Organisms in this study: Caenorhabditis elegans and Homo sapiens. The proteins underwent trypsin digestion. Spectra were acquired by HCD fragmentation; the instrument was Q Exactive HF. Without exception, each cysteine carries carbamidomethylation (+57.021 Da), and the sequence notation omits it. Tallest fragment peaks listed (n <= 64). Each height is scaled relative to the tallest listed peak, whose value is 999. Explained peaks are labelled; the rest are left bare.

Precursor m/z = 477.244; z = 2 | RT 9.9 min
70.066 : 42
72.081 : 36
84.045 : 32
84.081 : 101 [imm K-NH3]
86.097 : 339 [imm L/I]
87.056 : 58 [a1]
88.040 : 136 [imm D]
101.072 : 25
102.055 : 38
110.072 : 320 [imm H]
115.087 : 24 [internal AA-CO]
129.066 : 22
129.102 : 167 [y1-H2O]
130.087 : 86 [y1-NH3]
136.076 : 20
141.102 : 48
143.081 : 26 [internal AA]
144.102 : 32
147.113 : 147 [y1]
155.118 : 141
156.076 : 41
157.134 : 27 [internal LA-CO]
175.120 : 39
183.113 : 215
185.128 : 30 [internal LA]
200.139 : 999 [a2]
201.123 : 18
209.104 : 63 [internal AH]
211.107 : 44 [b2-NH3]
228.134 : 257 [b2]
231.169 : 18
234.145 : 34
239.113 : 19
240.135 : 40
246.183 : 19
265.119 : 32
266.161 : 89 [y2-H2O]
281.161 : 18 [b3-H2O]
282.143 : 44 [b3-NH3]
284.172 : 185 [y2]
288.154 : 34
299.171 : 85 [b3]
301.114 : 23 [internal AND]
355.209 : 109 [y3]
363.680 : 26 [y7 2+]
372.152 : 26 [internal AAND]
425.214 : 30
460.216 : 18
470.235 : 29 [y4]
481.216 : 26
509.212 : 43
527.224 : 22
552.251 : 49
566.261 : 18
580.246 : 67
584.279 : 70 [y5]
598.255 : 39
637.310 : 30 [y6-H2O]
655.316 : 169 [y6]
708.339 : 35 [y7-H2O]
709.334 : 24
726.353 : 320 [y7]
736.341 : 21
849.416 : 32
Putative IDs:
- NLAANDAHK (confidence 99%)
Modifications: none
Calculated mass: 952.4726 Da
Cleavages seen: 7 of 8
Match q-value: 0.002
Species: Caenorhabditis elegans
Peptide ends: one end was not made by the enzyme